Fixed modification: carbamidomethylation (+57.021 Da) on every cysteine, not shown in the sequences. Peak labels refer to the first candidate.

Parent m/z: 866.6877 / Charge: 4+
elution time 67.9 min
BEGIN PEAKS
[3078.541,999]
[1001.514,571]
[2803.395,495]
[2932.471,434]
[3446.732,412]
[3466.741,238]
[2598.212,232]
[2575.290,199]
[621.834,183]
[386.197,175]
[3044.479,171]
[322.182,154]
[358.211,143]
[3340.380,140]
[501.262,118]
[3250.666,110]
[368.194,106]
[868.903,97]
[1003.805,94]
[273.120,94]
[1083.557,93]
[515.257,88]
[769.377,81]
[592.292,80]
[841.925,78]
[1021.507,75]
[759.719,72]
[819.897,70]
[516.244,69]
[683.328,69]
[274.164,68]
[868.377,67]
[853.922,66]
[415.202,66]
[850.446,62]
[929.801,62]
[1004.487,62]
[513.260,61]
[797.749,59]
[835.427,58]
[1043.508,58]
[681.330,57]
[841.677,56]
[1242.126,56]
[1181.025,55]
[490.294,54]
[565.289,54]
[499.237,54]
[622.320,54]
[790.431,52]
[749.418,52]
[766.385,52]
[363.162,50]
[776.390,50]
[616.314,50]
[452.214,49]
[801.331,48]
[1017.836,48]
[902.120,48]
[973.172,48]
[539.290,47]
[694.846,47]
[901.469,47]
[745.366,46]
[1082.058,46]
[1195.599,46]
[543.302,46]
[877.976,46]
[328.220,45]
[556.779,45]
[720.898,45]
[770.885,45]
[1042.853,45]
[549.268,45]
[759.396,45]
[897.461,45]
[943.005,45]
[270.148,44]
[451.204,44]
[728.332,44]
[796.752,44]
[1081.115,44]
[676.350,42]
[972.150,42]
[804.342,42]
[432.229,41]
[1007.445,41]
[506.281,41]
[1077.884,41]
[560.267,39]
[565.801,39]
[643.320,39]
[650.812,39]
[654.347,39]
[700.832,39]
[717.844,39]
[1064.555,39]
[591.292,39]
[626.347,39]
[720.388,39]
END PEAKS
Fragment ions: 322.18 = y2 +FR; 591.29 = y5 +PGD; 790.43 = y7 +AK; 1001.51 = y9 +PN; 501.26 = y9++; 565.29 = y10++ +Q; 621.83 = y11++ +I; 720.90 = y13++ +VV; 749.42 = y14++ +G; 877.98 = y17++ +N[Deamidated]AA; 796.75 = y22+++; 901.47 = y25+++ +QAD; 2803.40 = y26 +T; 3078.54 = y28 +FQ; 1064.56 = y29+++ +I; 1083.56 = y30+++ +G; 273.12 = b3 +TNG; 386.20 = b4 +I; 556.78 = y10-NH3++; 368.19 = b4-H2O; 515.26 = b5-H2O; 516.24 = b5-NH3; 643.32 = b6-H2O; 358.21 = a4; 432.23 = int. NGIF
ID: TNGIFQTQADIDNYKN[Deamidated]AAGVVIQPNAKPGDFR
Probability: 60%
Lower-ranked matches: TNGIFQTQADIDN[Deamidated]YKNAAGVVIQPNAKPGDFR (10%); TNGIFQTQ[Deamidated]ADIDNYKNAAGVVIQPNAKPGDFR (10%)
Same sequence; the site is what is uncertain.

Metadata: The sample was prepared from Flavobacterium johnsoniae. Sample details: medium: CYE medium. Protein cleavage by trypsin. Data acquired on timsTOF Pro.